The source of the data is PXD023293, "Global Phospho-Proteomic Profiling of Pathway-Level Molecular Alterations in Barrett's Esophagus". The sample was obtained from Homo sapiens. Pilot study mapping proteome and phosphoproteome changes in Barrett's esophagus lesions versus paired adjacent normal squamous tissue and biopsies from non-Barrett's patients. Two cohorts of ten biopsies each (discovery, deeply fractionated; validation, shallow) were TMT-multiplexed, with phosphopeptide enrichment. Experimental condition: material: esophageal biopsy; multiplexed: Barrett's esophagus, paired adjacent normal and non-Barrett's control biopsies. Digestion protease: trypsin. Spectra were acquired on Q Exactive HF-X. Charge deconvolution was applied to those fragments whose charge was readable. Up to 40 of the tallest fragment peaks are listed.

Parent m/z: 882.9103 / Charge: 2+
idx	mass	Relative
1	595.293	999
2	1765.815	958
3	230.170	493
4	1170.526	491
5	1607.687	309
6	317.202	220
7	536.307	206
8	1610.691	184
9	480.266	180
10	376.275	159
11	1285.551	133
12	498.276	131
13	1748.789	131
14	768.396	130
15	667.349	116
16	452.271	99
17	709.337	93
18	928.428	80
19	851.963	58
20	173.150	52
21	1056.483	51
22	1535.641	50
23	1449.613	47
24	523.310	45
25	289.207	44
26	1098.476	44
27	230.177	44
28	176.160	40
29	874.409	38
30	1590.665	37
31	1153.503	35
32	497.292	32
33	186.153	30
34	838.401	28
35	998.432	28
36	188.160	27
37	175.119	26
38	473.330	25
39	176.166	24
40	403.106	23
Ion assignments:
- y1, 376.275
- y2, 536.307
- y3, 667.349
- y4, 768.396
- y5, 928.428
- y6, 1056.483
- y7, 1170.526
- y8, 1285.551
- b1, 317.202
- b2, 480.266
- b3, 595.293
- b4, 709.337
- b7, 1098.476
- y7-NH3, 1153.503
- a1, 289.207
- a2, 452.271
- tag ion, 230.170
Putative IDs:
1. [TMT6plex]-SYN[Deamidated]NQC[Carbamidomethyl]TMC[Carbamidomethyl]K[TMT6plex] [high]
Modified residues: a TMT 6/10/11-plex tag on the N-terminus, deamidation on N3, carbamidomethylation on C6, carbamidomethylation on C9 and a TMT 6/10/11-plex tag on K10 | Precursor error: +0.8 ppm | Share of listed intensity explained: 60% | Bonds covered: 9 of 9 | Organism: Homo sapiens